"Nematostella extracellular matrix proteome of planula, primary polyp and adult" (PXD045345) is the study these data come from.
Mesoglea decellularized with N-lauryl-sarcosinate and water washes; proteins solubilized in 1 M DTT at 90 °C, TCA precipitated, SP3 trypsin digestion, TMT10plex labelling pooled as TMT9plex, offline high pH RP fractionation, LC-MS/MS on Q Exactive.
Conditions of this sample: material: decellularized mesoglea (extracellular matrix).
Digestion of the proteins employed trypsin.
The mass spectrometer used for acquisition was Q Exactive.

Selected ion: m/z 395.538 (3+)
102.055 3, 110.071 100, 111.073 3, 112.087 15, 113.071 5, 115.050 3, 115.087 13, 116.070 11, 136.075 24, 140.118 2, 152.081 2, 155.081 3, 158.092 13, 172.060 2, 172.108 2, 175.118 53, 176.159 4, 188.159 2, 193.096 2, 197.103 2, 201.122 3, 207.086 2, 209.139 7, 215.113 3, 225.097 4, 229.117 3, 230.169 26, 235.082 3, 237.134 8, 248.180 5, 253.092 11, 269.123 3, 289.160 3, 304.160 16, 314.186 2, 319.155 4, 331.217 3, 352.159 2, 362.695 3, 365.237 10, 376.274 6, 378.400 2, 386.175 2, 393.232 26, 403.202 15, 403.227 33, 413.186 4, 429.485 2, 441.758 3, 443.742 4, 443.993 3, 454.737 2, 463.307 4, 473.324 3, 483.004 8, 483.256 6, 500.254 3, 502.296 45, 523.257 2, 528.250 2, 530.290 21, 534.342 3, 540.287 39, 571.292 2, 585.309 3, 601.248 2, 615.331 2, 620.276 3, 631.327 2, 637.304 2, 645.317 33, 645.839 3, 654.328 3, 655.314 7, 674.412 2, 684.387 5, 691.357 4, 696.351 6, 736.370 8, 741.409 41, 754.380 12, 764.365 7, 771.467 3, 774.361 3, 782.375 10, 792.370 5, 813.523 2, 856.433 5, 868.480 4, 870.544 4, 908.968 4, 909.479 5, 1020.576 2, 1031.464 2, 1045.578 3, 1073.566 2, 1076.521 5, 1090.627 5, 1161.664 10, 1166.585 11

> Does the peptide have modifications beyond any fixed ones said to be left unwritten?
Yes, a TMT 6/10/11-plex tag on the N-terminus.

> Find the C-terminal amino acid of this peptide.
Arginine [R].

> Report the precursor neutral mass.
1183.592 Da, calculated as (m/z − 1.00728) × 3.

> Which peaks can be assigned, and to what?
102.055 → imm E
110.071 → imm H
111.073 → imm H isotope
112.087 → imm R-NH3
136.075 → imm Y
158.092 → y1-NH3
175.118 → y1
201.122 → int(VE-CO)
209.139 → int(HV-CO)
225.097 → int(HD-CO)
229.117 → int(VE)
230.169 → intact tag
237.134 → int(HV)
253.092 → int(HD)
304.160 → y2
319.155 → y5-H2O^2+
352.159 → int(DHV)
365.237 → a1
393.232 → b1
403.227 → y3
502.296 → a2
523.257 → y4-NH3
530.290 → b2
540.287 → y4
637.304 → y5-H2O
645.317 → b3
655.314 → y5
754.380 → a4
764.365 → b4-H2O
774.361 → y6-H2O
782.375 → b4
792.370 → y6

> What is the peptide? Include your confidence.
(+229.16)-YHDHVER
Match confidence: 99%

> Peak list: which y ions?
y1, y2, y3, y4, y5 and y6.